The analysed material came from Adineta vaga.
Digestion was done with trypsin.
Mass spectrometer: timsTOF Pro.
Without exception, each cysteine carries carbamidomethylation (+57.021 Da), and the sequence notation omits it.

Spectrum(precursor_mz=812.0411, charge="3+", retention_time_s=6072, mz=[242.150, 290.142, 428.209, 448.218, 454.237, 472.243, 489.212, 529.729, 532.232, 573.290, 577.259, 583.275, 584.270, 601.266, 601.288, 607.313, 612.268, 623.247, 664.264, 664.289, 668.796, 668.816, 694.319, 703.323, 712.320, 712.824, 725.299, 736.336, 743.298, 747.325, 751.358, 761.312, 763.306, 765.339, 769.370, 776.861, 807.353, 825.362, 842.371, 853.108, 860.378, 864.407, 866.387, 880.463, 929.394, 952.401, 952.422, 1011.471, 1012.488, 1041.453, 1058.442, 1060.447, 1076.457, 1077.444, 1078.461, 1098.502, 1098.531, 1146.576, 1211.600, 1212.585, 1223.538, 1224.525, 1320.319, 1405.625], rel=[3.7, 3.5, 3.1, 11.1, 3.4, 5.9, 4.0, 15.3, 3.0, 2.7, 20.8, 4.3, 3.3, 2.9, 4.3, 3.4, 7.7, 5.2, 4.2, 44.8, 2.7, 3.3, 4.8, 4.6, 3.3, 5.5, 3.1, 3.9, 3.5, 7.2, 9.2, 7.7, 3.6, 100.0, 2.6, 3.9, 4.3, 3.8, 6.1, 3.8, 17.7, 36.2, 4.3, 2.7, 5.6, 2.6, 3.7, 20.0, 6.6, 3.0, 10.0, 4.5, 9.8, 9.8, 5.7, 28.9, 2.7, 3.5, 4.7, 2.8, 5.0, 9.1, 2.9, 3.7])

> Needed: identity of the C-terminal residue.
R (arginine).

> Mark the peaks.
290.142 (y_2 +DR), 448.218 (y_4 +AS), 577.259 (y_5 +E), 664.289 (y_6 +S), 765.339 (y_7 +T), 864.407 (y_8 +V), 1011.471 (y_9 +F), 1098.502 (y_10 +S), 1211.600 (y_11 +I), 472.243 (b_4), 601.288 (b_5 +E), 761.312 (b_6 +C), 860.378 (b_7 +V), 1076.457 (b_9 +SE), 1223.538 (b_10 +F), 747.325 (y_7-H2O), 454.237 (b_4-H2O), 583.275 (b_5-H2O), 743.298 (b_6-H2O), 842.371 (b_7-H2O), 929.394 (b_8-H2O), 1058.442 (b_9-H2O), 1405.625 (b_12-H2O), 573.290 (a_5), 242.150 (int IQ)

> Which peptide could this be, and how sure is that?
{"ETIQECVSEFISFVTSEASDR": "99%"}

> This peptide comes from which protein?
SAGA-associated factor 11 (XAT740_LOCUS48781, A0A816BHE9, Adineta ricciae), residues 150 to 170 (not unique: other genes encoding it, 2).

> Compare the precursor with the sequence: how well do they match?
The m/z should be 812.0408 in theory, so the error is +0.4 ppm.